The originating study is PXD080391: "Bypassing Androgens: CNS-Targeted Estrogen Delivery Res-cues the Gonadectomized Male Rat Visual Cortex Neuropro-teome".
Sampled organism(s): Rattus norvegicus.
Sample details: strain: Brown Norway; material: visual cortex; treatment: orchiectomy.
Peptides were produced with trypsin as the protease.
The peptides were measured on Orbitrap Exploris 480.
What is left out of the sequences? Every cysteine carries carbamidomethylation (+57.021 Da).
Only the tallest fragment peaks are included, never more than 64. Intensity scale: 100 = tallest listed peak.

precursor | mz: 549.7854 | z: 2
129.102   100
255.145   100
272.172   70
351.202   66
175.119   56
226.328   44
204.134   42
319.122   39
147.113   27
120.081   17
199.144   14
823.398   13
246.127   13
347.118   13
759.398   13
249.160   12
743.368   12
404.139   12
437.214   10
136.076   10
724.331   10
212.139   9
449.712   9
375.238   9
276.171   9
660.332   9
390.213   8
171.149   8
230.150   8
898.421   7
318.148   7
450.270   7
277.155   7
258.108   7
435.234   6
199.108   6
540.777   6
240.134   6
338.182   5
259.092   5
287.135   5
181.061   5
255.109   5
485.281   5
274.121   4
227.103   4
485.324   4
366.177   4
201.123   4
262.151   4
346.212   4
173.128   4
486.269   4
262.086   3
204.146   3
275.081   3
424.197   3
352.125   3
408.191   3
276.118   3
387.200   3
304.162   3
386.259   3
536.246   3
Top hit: FKVSTQNM(ox)K, probability 90%
PTMs: oxidation on M8; Mass error: +2.1 ppm; Cleavages seen: 5 of 8; Source protein: Abl-interactor 2 (Abi2, A0ABK0L5F0); Protein's organism: Rattus norvegicus; Observed mass: 1097.556 Da; Stretches of unproven order: F1-K2, S4-T5, N7-M8
Peak identities:
| m/z | ion |
|---|---|
| 129.102 | y1-H2O |
| 147.113 | y1 |
| 120.081 | F immonium |
| 823.398 | y7 |
| 759.398 | y7-CH4SO |
| 724.331 | y6 |
| 375.238 | b3 |
| 276.171 | b2 |
| 660.332 | y6-CH4SO |
| 230.150 | y2-CH4SO |
| 540.777 | precursor-H2O^2 |
| 408.191 | y3 |
| 536.246 | y4 |